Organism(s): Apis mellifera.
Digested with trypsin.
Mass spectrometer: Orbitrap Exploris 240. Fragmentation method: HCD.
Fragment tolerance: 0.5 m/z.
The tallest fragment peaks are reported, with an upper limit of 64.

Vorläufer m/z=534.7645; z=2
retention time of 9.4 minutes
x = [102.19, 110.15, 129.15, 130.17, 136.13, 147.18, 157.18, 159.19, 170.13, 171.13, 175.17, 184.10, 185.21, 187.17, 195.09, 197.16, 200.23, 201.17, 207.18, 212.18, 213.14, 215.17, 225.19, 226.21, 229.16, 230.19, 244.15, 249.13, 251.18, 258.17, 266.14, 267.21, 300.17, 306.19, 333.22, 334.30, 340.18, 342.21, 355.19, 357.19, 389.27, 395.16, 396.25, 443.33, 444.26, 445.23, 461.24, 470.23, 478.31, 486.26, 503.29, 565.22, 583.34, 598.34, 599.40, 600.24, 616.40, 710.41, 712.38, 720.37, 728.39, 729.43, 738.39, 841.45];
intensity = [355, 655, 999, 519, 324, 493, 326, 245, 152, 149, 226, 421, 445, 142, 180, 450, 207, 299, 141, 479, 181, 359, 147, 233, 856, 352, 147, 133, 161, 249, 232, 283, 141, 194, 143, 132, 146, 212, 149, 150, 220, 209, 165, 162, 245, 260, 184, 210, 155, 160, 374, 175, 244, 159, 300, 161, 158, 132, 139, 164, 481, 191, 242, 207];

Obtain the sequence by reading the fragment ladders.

Given a precursor m/z of 534.7645 and a charge of 2+, the neutral mass equals 1067.514 Da.

From a start of water plus a proton (19.018), the y ions read from the C-terminal end:
y1 147.18: +128.16 = K/Q
y2 333.22: +186.04 = W
y3 461.24: +128.02 = K/Q
y4 598.34: +137.10 = H
Intact peptide (MH+) less the final y ion: 470.18 = an unread stretch

For the b series, read from the N-terminus and start from a proton (1.007):
b2 229.16: +228.15 = a gap consistent with D + L/I, or E + V, or M + P, or N + N
b3 342.21: +113.05 = L/I

Across the two ladders, b 342.21 to the complement of y 598.34: 128.98 = E

That gives {228.15}LEH(K/Q)W(K/Q); these steps do not settle the rest. Any L could be I.

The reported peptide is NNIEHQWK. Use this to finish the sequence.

NN accounts for the 228.15 gap (calc. 228.086).
Calculated mass 1067.515 Da; observed 1067.514 Da.

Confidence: 0.98
Peaks accounted for:
147.18 → y1
333.22 → y2
461.24 → y3
598.34 → y4
229.16 → b2
342.21 → b3
129.15 → y1-H2O
444.26 → y3-NH3
201.17 → a2
110.15 → imm. H
159.19 → imm. W